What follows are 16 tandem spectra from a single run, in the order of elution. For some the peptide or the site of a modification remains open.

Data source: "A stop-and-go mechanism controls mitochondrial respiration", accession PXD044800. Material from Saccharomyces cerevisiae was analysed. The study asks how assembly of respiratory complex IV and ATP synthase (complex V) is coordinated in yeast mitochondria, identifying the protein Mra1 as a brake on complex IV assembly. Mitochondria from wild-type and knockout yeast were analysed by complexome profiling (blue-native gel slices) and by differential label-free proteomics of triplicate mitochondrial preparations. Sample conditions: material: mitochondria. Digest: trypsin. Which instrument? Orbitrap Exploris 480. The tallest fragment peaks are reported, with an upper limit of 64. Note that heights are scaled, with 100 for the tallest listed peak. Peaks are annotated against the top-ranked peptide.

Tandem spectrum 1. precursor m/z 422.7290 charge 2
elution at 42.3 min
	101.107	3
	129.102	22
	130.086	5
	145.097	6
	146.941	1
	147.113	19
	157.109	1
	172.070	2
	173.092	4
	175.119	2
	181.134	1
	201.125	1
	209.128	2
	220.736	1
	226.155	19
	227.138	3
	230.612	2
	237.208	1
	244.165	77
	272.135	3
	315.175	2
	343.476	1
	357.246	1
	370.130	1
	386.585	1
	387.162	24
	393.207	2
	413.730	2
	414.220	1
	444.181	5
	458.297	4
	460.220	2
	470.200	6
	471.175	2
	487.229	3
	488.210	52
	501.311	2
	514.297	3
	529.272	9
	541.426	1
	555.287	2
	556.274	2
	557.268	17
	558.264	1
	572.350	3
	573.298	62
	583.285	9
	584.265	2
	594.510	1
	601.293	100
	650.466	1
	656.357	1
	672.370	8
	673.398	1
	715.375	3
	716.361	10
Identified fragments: 101.107 -> K immonium | 129.102 -> y1-H2O | 130.086 -> y1-NH3 | 147.113 -> y1 | 226.155 -> y2-H2O | 227.138 -> y2-NH3 | 244.165 -> y2 | 272.135 -> b2 | 357.246 -> y3 | 387.162 -> b3 | 414.220 -> prec-NH3²⁺ | 458.297 -> y4 | 470.200 -> b4-H2O | 488.210 -> b4 | 573.298 -> a5 | 583.285 -> b5-H2O | 584.265 -> b5-NH3 | 601.293 -> b5
Putative peptide: RDDTLPK 99%

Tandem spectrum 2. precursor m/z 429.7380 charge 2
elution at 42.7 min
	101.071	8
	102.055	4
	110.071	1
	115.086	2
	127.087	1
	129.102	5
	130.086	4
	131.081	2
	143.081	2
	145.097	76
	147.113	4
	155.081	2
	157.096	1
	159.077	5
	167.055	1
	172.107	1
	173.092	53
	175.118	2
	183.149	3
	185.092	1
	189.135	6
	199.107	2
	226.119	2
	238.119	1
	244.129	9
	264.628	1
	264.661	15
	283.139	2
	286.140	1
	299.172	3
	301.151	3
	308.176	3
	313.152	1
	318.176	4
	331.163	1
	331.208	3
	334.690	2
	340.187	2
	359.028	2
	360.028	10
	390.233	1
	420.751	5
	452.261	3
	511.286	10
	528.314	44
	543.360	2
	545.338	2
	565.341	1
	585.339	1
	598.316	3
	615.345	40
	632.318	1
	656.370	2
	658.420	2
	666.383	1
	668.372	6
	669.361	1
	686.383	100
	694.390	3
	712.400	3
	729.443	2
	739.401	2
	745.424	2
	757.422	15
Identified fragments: 102.055 -> E immonium | 115.086 -> int AA-CO | 131.081 -> int AS-CO | 143.081 -> int AA | 145.097 -> a2 | 155.081 -> b2-H2O | 157.096 -> int SP-CO | 159.077 -> int AS | 172.107 -> y1-NH3 | 173.092 -> b2 | 185.092 -> int SP | 189.135 -> y1 | 226.119 -> b3-H2O | 244.129 -> b3 | 264.661 -> y4²⁺ | 299.172 -> y5-H2O²⁺ | 301.151 -> y2-NH3 | 308.176 -> y5²⁺ | 313.152 -> b4-H2O | 318.176 -> y2 | 331.163 -> b4 | 334.690 -> y6-H2O²⁺ | 340.187 -> int PIE | 511.286 -> y4-NH3 | 528.314 -> y4 | 598.316 -> y5-NH3 | 615.345 -> y5 | 668.372 -> y6-H2O | 669.361 -> y6-NH3 | 686.383 -> y6 | 757.422 -> y7
Putative peptide: TAASPIER(+14.02) 60% or TAASPIE(+14.02)R 25%
Too few site-determining ions to place the modification firmly.

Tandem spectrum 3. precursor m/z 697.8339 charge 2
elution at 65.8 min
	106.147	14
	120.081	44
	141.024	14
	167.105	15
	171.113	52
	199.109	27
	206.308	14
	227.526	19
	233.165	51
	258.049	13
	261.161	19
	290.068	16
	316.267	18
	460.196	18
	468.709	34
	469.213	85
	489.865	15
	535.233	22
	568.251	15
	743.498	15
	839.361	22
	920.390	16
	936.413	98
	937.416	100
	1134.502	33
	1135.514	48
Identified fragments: 120.081 -> F immonium | 233.165 -> a2 | 261.161 -> b2 | 460.196 -> y8-NH3²⁺ | 468.709 -> y8²⁺ | 839.361 -> y7 | 936.413 -> y8 | 937.416 -> y8 M+1
Putative peptide: IFPTPNGEM(+31.99)TQK 35%

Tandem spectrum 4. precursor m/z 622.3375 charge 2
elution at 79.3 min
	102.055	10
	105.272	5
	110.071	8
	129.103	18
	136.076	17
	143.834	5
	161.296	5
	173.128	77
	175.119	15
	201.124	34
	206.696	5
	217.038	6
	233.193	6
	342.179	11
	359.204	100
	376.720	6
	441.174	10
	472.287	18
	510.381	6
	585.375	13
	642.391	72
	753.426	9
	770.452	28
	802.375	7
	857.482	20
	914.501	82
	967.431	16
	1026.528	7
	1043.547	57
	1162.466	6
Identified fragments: 102.055 -> E immonium | 173.128 -> a2 | 175.119 -> y1 | 201.124 -> b2 | 342.179 -> y3-NH3 | 359.204 -> y3 | 376.720 -> y7-H2O²⁺ | 472.287 -> y4 | 585.375 -> y5 | 642.391 -> y6 | 753.426 -> y7-NH3 | 770.452 -> y7 | 857.482 -> y8 | 914.501 -> y9 | 1026.528 -> y10-NH3 | 1043.547 -> y10
Putative peptide: SLEGSQGLIPSR 99%

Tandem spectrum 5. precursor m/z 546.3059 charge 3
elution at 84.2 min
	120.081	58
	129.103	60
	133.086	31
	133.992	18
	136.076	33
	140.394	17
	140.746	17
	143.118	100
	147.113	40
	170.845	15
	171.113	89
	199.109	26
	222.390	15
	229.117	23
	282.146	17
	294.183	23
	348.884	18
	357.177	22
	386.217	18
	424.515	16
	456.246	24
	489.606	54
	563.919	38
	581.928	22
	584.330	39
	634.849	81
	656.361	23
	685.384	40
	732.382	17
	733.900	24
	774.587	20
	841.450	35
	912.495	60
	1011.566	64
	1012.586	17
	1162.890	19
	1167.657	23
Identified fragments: 120.081 -> F immonium | 129.103 -> y1-H2O | 143.118 -> a2 | 147.113 -> y1 | 171.113 -> b2 | 199.109 -> int PT | 294.183 -> y2 | 357.177 -> int PTTG | 456.246 -> int PTTGV | 489.606 -> y13³⁺ | 584.330 -> y10²⁺ | 634.849 -> y11²⁺ | 685.384 -> y12²⁺ | 733.900 -> y13²⁺ | 841.450 -> y6 | 912.495 -> y7 | 1011.566 -> y8 | 1167.657 -> y10
Putative peptide: VAPTTGVVAK(+57.02)QSFFK 70%

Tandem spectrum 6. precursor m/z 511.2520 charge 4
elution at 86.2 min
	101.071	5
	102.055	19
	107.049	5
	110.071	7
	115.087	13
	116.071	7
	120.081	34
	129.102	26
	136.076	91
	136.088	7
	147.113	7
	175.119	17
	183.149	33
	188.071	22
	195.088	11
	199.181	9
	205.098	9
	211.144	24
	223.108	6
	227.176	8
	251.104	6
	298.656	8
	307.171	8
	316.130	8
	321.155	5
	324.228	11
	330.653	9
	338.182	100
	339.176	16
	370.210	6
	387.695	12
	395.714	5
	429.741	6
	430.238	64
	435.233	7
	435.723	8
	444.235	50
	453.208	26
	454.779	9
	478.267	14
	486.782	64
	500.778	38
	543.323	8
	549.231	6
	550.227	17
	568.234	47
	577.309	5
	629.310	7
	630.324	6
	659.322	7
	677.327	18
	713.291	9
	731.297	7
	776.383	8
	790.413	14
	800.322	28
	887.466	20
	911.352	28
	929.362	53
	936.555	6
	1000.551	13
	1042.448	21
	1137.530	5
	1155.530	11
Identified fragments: 102.055 -> E immonium | 136.076 -> Y immonium | 175.119 -> y1 | 183.149 -> int PI-CO | 199.181 -> int II-CO | 211.144 -> int PI | 227.176 -> int II | 321.155 -> y2-NH3 | 324.228 -> int PII | 330.653 -> b6-NH3²⁺ | 338.182 -> y2 | 370.210 -> b4-CH4SO | 387.695 -> b7²⁺ | 435.233 -> b8-H2O²⁺ | 435.723 -> b8-NH3²⁺ | 444.235 -> b8²⁺ | 453.208 -> y3 | 500.778 -> b9²⁺ | 550.227 -> y4-H2O | 568.234 -> y4 | 659.322 -> b6-H2O | 677.327 -> b6 | 713.291 -> y5-H2O | 731.297 -> y5 | 800.322 -> y6 | 887.466 -> b8 | 911.352 -> y7-H2O | 929.362 -> y7 | 936.555 -> b9-CH4SO | 1000.551 -> b9 | 1042.448 -> y8 | 1137.530 -> y9-H2O | 1155.530 -> y9
Putative peptide: KGTM(+15.99)KDPIIIES(-18.01)YDDYR 80% or KGTM(+15.99)KDPIIIESYD(-18.01)DYR 5%
Too few site-determining ions to place the modification firmly.

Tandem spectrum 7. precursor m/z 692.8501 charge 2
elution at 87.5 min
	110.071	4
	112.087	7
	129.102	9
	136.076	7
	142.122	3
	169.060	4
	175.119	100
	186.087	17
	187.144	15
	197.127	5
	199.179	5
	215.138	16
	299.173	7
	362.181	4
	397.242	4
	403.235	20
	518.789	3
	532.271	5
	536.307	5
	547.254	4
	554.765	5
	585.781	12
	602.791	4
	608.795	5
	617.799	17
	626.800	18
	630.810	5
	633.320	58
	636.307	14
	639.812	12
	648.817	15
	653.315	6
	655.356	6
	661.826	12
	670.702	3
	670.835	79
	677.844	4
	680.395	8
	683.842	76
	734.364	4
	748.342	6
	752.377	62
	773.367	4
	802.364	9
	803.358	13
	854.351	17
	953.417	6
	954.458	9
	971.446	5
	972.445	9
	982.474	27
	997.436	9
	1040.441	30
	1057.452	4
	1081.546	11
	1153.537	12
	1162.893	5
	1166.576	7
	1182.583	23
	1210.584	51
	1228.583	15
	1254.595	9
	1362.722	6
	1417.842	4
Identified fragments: -
Putative peptide: none found

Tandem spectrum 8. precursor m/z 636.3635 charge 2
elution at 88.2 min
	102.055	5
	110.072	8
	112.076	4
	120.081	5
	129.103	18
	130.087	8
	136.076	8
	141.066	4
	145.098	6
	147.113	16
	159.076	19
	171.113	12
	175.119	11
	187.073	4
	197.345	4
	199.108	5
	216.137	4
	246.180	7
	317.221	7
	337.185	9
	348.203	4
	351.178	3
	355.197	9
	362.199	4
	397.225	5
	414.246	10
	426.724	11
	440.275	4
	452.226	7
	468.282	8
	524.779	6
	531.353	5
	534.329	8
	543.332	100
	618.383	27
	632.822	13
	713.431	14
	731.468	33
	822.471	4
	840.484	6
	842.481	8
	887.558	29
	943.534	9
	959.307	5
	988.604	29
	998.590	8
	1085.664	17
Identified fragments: 129.103 -> y1-H2O | 130.087 -> y1-NH3 | 147.113 -> y1 | 159.076 -> a2 | 171.113 -> int AV | 187.073 -> b2 | 199.108 -> int PT | 246.180 -> y2 | 317.221 -> y3 | 337.185 -> int PTK(+27.99)-H2O | 355.197 -> int PTK(+27.99) | 468.282 -> int PTK(+27.99)I | 531.353 -> y5 | 534.329 -> y10-H2O²⁺ | 543.332 -> y10²⁺ | 618.383 -> y6 | 731.468 -> y7 | 887.558 -> y8 | 988.604 -> y9 | 1085.664 -> y10
Putative peptide: DAPTK(+27.99)ISTLAVK 90%

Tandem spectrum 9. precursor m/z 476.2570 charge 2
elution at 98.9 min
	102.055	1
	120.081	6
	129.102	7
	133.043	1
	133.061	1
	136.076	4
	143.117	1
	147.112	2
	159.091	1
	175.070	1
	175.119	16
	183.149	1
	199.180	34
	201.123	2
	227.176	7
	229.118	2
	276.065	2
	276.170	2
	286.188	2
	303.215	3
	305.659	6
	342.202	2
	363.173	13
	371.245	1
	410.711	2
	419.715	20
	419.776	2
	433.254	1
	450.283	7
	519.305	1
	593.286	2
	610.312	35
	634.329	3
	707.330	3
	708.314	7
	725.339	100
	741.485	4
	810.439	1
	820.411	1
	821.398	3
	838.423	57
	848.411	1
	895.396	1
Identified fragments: 120.081 -> F immonium | 133.043 -> C(cam) immonium | 175.119 -> y1 | 199.180 -> a2 | 201.123 -> int LD-CO | 227.176 -> b2 | 229.118 -> int LD | 276.065 -> int DC(+57.02) | 276.170 -> int FK | 286.188 -> y2-NH3 | 303.215 -> y2 | 305.659 -> y4²⁺ | 342.202 -> b3 | 363.173 -> y5²⁺ | 410.711 -> y6-H2O²⁺ | 419.715 -> y6²⁺ | 433.254 -> y3-NH3 | 450.283 -> y3 | 593.286 -> y4-NH3 | 610.312 -> y4 | 707.330 -> y5-H2O | 708.314 -> y5-NH3 | 725.339 -> y5 | 820.411 -> y6-H2O | 821.398 -> y6-NH3 | 838.423 -> y6
Putative peptide: ILDC(+57.02)FKR 99%

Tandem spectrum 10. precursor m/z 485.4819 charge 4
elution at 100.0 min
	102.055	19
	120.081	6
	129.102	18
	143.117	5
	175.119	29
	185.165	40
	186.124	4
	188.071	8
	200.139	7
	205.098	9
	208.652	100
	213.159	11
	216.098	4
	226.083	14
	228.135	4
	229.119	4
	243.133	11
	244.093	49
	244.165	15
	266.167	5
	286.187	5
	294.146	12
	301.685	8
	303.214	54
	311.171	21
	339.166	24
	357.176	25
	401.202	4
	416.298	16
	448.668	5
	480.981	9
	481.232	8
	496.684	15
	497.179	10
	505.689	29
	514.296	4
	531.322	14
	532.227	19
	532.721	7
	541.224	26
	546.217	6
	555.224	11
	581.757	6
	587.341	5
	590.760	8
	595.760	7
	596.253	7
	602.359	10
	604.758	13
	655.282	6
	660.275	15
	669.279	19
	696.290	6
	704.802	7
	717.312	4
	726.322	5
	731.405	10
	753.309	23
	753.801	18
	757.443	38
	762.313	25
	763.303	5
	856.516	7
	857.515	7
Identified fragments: 102.055 -> a1 | 175.119 -> y1 | 200.139 -> y3-NH3²⁺ | 208.652 -> y3²⁺ | 216.098 -> a2 | 226.083 -> b2-H2O | 228.135 -> int NL | 229.119 -> int EV | 243.133 -> int LE | 244.093 -> b2 | 266.167 -> y4²⁺ | 286.187 -> y2-NH3 | 301.685 -> y5²⁺ | 303.214 -> y2 | 339.166 -> b3-H2O | 357.176 -> b3 | 416.298 -> y3 | 480.981 -> prec-H2O⁴⁺ | 481.232 -> prec-H2O⁴⁺ M+1 | 514.296 -> y4-NH3 | 531.322 -> y4 | 602.359 -> y5 | 731.405 -> y6
Putative peptide: ENLEVSGENVVEADLKR and a calcium ion in place of two protons (+37.947 Da), position not fixed by the fragments 90%

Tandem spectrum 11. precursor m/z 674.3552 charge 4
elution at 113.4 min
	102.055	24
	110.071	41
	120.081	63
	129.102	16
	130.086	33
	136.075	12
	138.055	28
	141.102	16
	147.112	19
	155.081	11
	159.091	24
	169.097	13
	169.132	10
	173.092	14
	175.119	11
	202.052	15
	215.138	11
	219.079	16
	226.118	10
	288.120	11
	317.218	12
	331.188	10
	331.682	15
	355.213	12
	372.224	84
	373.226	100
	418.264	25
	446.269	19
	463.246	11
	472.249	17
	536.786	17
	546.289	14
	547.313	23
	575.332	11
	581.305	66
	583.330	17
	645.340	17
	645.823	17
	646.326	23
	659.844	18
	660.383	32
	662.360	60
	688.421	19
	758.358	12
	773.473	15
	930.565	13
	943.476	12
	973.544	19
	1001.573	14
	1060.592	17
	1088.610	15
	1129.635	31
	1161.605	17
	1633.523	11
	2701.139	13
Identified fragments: -
Putative peptide: no reliable match

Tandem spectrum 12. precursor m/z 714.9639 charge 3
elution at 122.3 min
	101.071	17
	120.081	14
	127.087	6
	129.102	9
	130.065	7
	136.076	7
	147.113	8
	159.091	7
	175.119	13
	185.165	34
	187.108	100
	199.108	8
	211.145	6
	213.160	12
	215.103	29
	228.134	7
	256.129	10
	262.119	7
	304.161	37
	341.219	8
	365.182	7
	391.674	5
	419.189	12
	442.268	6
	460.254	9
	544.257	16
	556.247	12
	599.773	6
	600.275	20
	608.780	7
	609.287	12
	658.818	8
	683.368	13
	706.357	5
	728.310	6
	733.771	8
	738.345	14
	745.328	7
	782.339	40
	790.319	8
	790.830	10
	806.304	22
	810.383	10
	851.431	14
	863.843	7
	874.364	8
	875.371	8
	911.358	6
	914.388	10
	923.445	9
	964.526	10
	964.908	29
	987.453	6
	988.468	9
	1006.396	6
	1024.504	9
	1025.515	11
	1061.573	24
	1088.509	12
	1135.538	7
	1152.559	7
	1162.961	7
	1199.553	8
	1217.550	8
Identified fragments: 120.081 -> F immonium | 159.091 -> W immonium | 175.119 -> y1 | 187.108 -> a2 | 215.103 -> b2 | 228.134 -> int LN | 304.161 -> y2 | 391.674 -> y6²⁺ | 419.189 -> y3 | 556.247 -> y4 | 733.771 -> y11²⁺ | 782.339 -> y6 | 790.319 -> y12²⁺ | 863.843 -> y13²⁺ | 911.358 -> b15-H2O²⁺ | 914.388 -> y14²⁺ | 964.908 -> y15²⁺ | 1006.396 -> y8
Putative peptide: DVTTFLNWC(+57.02)AEPEHDER plus an aluminium ion in place of three protons (+23.958 Da), site not determined 90%

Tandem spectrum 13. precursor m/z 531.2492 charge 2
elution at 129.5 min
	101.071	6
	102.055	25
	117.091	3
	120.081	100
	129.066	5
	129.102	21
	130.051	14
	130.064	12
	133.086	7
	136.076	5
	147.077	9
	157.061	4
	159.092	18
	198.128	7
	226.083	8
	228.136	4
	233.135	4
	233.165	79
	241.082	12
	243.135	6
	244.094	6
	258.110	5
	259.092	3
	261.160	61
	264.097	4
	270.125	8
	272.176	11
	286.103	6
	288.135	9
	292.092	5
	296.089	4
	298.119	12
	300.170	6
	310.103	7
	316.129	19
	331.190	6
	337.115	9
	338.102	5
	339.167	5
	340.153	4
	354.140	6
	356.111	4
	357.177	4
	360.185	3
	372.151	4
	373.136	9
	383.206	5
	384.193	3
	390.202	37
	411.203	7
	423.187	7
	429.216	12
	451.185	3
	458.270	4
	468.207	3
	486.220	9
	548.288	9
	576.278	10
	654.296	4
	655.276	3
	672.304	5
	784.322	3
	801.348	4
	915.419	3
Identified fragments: 101.071 -> Q immonium | 102.055 -> E immonium | 120.081 -> F immonium | 129.066 -> y1-H2O | 130.051 -> y1-NH3 | 147.077 -> y1 | 159.092 -> W immonium | 233.165 -> a2 | 243.135 -> int LE | 258.110 -> y2-H2O | 259.092 -> y2-NH3 | 261.160 -> b2 | 272.176 -> int WL-CO | 288.135 -> int EW-CO | 298.119 -> int EW-H2O | 300.170 -> int WL | 316.129 -> int EW | 340.153 -> int LN(-17.03)E | 356.111 -> y3-NH3 | 373.136 -> y3 | 390.202 -> b3 | 411.203 -> int LEW-H2O | 429.216 -> int LEW | 468.207 -> y4-H2O | 486.220 -> y4 | 548.288 -> a4 | 576.278 -> b4 | 654.296 -> y5-H2O | 655.276 -> y5-NH3 | 672.304 -> y5 | 784.322 -> y6-NH3 | 801.348 -> y6 | 915.419 -> b7
Putative peptide: FLEWLN(-17.03)EQ 75%

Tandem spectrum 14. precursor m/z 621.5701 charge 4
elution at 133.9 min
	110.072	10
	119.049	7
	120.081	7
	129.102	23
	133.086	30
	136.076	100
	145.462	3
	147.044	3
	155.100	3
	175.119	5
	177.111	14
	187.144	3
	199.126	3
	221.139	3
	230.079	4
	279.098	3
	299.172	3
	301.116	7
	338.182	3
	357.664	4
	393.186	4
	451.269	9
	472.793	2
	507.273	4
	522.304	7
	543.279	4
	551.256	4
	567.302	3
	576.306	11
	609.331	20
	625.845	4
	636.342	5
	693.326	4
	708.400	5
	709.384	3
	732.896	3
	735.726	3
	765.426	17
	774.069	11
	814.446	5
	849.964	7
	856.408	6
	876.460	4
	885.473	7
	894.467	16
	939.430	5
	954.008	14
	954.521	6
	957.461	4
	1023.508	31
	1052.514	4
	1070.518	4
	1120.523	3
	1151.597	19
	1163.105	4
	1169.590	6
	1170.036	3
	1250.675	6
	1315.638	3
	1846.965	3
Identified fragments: 110.072 -> H immonium | 136.076 -> Y immonium | 175.119 -> y1 | 230.079 -> int N(+0.98)N | 279.098 -> b2 | 299.172 -> int NAI | 301.116 -> int N(+0.98)NA | 338.182 -> y2 | 357.664 -> b6²⁺ | 393.186 -> b7²⁺ | 451.269 -> y3 | 522.304 -> y4 | 567.302 -> y10-H2O²⁺ | 576.306 -> y10²⁺ | 609.331 -> y5 | 625.845 -> y11²⁺ | 636.342 -> y17³⁺ | 708.400 -> y6 | 732.896 -> y13²⁺ | 735.726 -> y20³⁺ | 765.426 -> y7 | 774.069 -> y21³⁺ | 814.446 -> y14²⁺ | 849.964 -> y15²⁺ | 856.408 -> b8 | 876.460 -> y8-H2O | 885.473 -> y16²⁺ | 894.467 -> y8 | 954.008 -> y17²⁺ | 1023.508 -> y9 | 1120.523 -> b10 | 1151.597 -> y10 | 1250.675 -> y11 | 1315.638 -> b12-NH3
Putative peptide: YN(+0.98)NAIHAAYTIVKEEGVSALYR 90%

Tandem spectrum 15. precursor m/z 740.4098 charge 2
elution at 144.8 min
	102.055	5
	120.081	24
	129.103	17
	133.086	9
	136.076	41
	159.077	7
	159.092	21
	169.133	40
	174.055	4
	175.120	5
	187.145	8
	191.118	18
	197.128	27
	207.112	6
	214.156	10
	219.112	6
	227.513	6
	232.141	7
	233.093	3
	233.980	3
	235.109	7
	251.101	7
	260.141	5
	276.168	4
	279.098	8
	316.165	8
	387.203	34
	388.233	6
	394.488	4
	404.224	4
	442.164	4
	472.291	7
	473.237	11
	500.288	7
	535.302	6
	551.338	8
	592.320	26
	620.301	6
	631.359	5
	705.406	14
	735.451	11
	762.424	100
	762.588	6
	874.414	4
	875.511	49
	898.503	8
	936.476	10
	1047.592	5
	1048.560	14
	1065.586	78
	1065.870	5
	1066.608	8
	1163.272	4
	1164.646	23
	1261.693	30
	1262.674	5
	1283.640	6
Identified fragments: 120.081 -> F immonium | 159.092 -> W immonium | 169.133 -> int PV-CO | 175.120 -> y1 | 191.118 -> a2 | 197.128 -> int PV | 219.112 -> b2 | 232.141 -> y2 | 316.165 -> b3 | 387.203 -> int PVW(+3.99) | 388.233 -> y4 | 500.288 -> int PVW(+3.99)L | 535.302 -> y5 | 592.320 -> y6 | 631.359 -> y12²⁺ | 705.406 -> y7 | 762.424 -> y8 | 875.511 -> y9 | 1048.560 -> y10-NH3 | 1065.586 -> y10 | 1164.646 -> y11 | 1261.693 -> y12
Putative peptide: AFPVW(+3.99)LGIGFGVGR 90%

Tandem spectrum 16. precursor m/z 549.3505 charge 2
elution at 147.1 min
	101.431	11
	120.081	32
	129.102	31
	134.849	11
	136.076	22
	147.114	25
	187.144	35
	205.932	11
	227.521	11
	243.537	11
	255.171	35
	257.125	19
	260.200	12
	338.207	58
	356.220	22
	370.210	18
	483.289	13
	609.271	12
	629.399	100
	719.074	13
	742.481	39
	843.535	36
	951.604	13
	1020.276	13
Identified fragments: 129.102 -> y1-H2O | 147.114 -> y1 | 255.171 -> b2 | 257.125 -> int GAQ | 260.200 -> y2 | 338.207 -> b3-H2O | 356.220 -> b3 | 370.210 -> int IGAQ | 629.399 -> y6 | 742.481 -> y7 | 843.535 -> y8 | 951.604 -> b9
Putative peptide: (+27.99)-IITIGAQLLK 85%